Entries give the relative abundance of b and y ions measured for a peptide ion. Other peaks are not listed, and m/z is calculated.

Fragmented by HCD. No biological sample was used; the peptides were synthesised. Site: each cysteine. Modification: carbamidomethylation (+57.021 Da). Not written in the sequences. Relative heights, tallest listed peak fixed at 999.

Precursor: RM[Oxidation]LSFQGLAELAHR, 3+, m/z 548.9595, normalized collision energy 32
156.593	10	y2^2
175.119	174	y1
192.111	8	y3^2
248.653	58	y4^2
252.634	55	b4^2
312.178	137	y2
313.174	50	y5^2
326.168	28	b5^2
348.693	132	y6^2
383.215	318	y3
390.197	63	b6^2
405.235	48	y7^2
417.228	58	b3
418.708	267	b7^2
433.746	59	y8^2
475.250	56	b8^2
496.299	411	y4
497.775	9	y9^2
504.260	237	b4
510.768	54	b9^2
575.290	11	b10^2
625.342	587	y5
651.328	310	b5
696.379	999	y6
779.387	102	b6
809.463	130	y7
836.408	727	b7
866.484	438	y8
949.492	95	b8
994.543	24	y9
1020.530	38	b9
1149.572	38	b10

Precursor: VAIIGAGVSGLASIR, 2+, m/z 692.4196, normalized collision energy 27
171.113	170	b2
175.119	30	y1
284.197	719	b3
288.203	21	y2
375.235	75	y3
397.281	130	b4
401.743	2	y8^2
430.253	3	y9^2
446.272	82	y4
454.302	62	b5
465.772	13	y10^2
494.283	25	y11^2
525.340	91	b6
550.825	251	y12^2
559.356	32	y5
582.361	81	b7
607.367	92	y13^2
616.378	220	y6
642.885	9	y14^2
681.429	73	b8
703.410	504	y7
768.461	26	b9
802.478	136	y8
825.483	9	b10
859.500	544	y9
930.537	247	y10
938.567	8	b11
987.558	999	y11
1009.604	8	b12
1096.636	1	b13
1100.642	275	y12
1213.726	26	y13
1284.763	5	y14

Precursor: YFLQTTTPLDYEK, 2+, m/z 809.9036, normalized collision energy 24
147.113	43	y1
276.155	59	y2
311.139	999	b2
382.695	5	y6^2
424.223	274	b3
433.219	5	y7^2
439.219	117	y3
552.282	144	b4
554.246	83	y4
598.296	61	y10^2
653.329	90	b5
654.838	170	y11^2
667.330	16	y5
728.372	29	y12^2
754.377	32	b6
764.383	594	y6
855.425	26	b7
865.430	351	y7
966.478	498	y8
1065.562	5	b9
1067.526	969	y9
1180.589	14	b10
1195.584	427	y10
1308.668	353	y11
1343.652	6	b11
1455.737	20	y12
1472.694	5	b12

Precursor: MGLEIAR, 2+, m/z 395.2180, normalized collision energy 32
175.119	311	y1
189.069	193	b2
246.156	100	y2
302.153	36	b3
359.240	291	y3
488.283	431	y4
601.367	210	y5
658.388	999	y6

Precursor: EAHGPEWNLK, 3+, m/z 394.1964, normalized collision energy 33
147.113	999	y1
201.087	42	b2
260.197	581	y2
338.146	82	b3
374.240	405	y3
395.167	39	b4
492.220	62	b5
560.319	291	y4
621.263	50	b6
689.362	69	y5

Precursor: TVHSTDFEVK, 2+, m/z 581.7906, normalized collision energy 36
147.113	946	y1
201.123	144	b2
246.181	996	y2
338.182	604	b3
375.224	95	y3
394.682	12	b7^2
425.214	113	b4
481.733	999	y8^2
522.292	338	y4
526.262	23	b5
531.267	24	y9^2
637.319	104	y5
641.289	252	b6
738.367	302	y6
788.357	275	b7
825.399	998	y7
917.400	203	b8
962.458	423	y8
1016.468	17	b9

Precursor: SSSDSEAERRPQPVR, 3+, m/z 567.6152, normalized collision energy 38
175.071	603	b2
175.119	999	y1
371.240	92	y3
376.730	82	y6^2
454.780	365	y7^2
553.247	135	b10^2
554.820	110	y9^2
596.352	260	y5
662.858	151	y11^2
720.371	100	y12^2
763.887	288	y13^2
807.403	65	y14^2

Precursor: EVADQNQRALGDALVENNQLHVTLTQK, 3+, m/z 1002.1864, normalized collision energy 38
138.089	152	y2^2
147.113	540	y1
229.118	814	b2
275.171	358	y2
300.155	199	b3
376.219	763	y3
489.303	195	y4
506.744	170	b9^2
534.314	310	y9^2
590.351	788	y5
649.310	258	b12^2
684.829	170	b13^2
689.419	396	y6
826.478	486	y7
941.444	257	b8
1012.481	238	b9
1125.565	280	b10
1295.688	120	y23^2
1297.613	999	b12
1368.650	359	b13
1481.734	250	b14
1523.818	97	y13
1580.803	134	b15

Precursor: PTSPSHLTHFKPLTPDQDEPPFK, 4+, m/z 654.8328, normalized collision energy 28
147.113	201	y1
199.108	300	b2
286.140	74	b3
294.181	53	y2
304.145	169	b6^2
360.687	93	b7^2
391.234	40	y3
411.211	62	b8^2
479.741	43	b9^2
488.287	542	y4
515.612	300	b14^3
536.751	999	y9^2
547.963	52	b15^3
586.305	179	b16^3
587.275	174	y10^2
607.283	82	b6
617.322	328	b11^2
617.329	328	y5
628.992	98	b17^3
632.988	65	y16^3
643.817	101	y11^2
667.334	297	b18^3
692.343	130	y12^2
710.348	110	b19^3
720.367	81	b7
722.391	144	b13^2
732.356	220	y6
742.699	92	b20^3
772.915	461	b14^2
777.730	125	y20^3
806.741	471	y21^3
821.415	65	b8
840.424	395	y22^3
860.415	274	y7
898.454	107	y15^2
948.978	93	y16^2
975.442	133	y8
1072.495	416	y9
1383.679	75	y12

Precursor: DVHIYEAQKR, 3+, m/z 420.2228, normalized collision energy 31
175.119	411	y1
215.103	30	b2
216.140	14	y3^2
251.658	308	y4^2
303.214	459	y2
316.180	25	y5^2
352.162	759	b3
397.711	298	y6^2
431.272	464	y3
454.253	277	y7^2
465.246	407	b4
502.310	679	y4
522.783	495	y8^2
628.309	161	b5
631.352	542	y5
757.352	172	b6
794.416	999	y6
828.389	17	b7
907.500	265	y7

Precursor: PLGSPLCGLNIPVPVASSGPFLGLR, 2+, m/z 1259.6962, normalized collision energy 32
175.119	45	y1
211.144	52	b2
268.166	49	b3
345.224	38	y3
355.198	76	b4
452.250	12	b5
565.334	47	b6
702.430	35	y6
725.365	29	b7
759.451	44	y7
782.387	35	b8
846.483	39	y8
895.471	64	b9
933.515	62	y9
1004.552	87	y10
1009.514	109	b10
1082.601	15	y21^2
1122.598	99	b11
1200.674	377	y12
1219.650	10	b12
1299.742	30	y13
1318.719	35	b13
1396.795	999	y14
1509.879	94	y15
1623.922	103	y16
1737.006	28	y17
1794.027	65	y18
1954.058	43	y19

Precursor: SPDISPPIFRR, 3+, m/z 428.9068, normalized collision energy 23
175.119	14	y1
185.092	127	b2
300.119	127	b3
344.716	3	y5^2
393.243	130	y6^2
413.203	40	b4
436.759	548	y7^2
478.288	9	y3
493.301	356	y8^2
500.235	13	b5
550.814	999	y9^2
555.801	21	b10^2
591.373	3	y4
597.288	4	b6
599.341	111	y10^2
688.425	8	y5
785.478	5	y6

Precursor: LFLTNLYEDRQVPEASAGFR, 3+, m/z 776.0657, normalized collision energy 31
175.119	193	y1
261.160	895	b2
374.244	105	b3
379.209	92	y3
417.709	287	y8^2
450.246	59	y4
475.292	52	b4
537.278	46	y5
589.334	47	b5
608.315	235	y6
609.323	334	y11^2
666.836	182	y12^2
731.358	144	y13^2
812.889	575	y14^2
834.410	831	y8
869.431	315	y15^2
926.453	490	y16^2
933.479	98	y9
976.977	947	y17^2
1033.519	999	y18^2
1107.053	94	y19^2

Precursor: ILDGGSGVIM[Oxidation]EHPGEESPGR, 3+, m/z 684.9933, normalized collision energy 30
175.119	29	y1
227.175	490	b2
232.140	9	y2
329.193	110	y3
342.202	136	b3
399.224	12	b4
414.696	28	y8^2
416.225	149	y4
456.245	12	b5
483.225	36	y9^2
543.277	10	b6
545.268	82	y5
547.747	12	y10^2
600.299	10	b7
621.264	105	y11^2
674.310	19	y6
677.806	256	y12^2
699.367	14	b8
727.341	66	y13^2
731.332	56	y7
755.851	224	y14^2
799.367	188	y15^2
819.377	9	b16^2
827.878	142	y16^2
828.385	763	y8
856.389	457	y17^2
913.902	999	y18^2
959.487	8	b10
965.444	128	y9
970.444	166	y19^2
1094.486	71	y10
1241.521	62	y11
1354.606	40	y12